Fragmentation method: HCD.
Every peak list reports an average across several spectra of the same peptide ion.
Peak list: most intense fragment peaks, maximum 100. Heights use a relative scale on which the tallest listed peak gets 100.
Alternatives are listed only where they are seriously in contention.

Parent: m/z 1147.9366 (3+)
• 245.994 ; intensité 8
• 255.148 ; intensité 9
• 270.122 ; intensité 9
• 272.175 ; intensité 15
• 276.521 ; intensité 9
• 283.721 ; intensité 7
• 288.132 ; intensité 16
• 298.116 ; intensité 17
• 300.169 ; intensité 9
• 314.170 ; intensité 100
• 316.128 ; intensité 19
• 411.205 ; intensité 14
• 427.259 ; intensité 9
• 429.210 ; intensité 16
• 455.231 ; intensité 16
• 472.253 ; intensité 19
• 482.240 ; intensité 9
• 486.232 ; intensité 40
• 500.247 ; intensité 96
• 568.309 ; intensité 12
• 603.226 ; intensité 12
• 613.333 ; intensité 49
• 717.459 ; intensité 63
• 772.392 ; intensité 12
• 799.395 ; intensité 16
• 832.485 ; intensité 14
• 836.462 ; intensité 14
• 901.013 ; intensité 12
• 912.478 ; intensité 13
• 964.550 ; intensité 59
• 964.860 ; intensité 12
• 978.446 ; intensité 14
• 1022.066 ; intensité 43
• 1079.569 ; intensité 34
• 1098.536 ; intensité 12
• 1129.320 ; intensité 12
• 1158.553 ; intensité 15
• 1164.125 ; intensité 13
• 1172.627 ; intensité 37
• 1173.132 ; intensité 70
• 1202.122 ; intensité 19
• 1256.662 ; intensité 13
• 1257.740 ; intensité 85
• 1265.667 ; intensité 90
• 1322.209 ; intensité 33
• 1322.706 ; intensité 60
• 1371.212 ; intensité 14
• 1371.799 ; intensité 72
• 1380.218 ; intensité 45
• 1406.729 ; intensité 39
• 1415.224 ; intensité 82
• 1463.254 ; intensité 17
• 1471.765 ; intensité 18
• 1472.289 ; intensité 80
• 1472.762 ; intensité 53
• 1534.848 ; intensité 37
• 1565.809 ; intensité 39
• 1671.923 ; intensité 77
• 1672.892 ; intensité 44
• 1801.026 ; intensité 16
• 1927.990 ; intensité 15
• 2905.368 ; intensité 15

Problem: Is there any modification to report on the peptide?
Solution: Nope.

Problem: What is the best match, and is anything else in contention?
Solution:
1. ALEWLADIWWDDKKHYNPSLKDRLTISK (prob. 99%)

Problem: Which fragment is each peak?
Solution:
  717.459 y6
  832.485 y7
  1257.740 y11
  1371.799 y12
  1534.848 y13
  1671.923 y14
  836.462 y14++
  964.550 y16++
  1022.066 y17++
  1079.569 y18++
  1172.627 y19++
  1265.667 y20++
  1322.209 y21++
  1415.224 y23++
  1471.765 y24++
  314.170 b3
  500.247 b4
  613.333 b5
  799.395 b7
  912.478 b8
  1098.536 b9
  272.175 y5-H2O++
  1164.125 y19-NH3++
  1256.662 y20-H2O++
  1371.212 y22-NH3++
  1406.729 y23-NH3++
  1463.254 y24-NH3++
  482.240 b4-H2O
  472.253 a4
  288.132 internal EW-CO
  298.116 internal EW-H2O
  300.169 internal WL
  316.128 internal EW
  411.205 internal LEW-H2O
  429.210 internal LEW
  486.232 internal WLAD
  603.226 internal WWDD
  1173.132 y19++ M+1
  1322.706 y21++ M+1

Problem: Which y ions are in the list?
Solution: y6, y7, y11, y12, y13, y14, y16, y17, y18, y19, y20, y21, y23 and y24.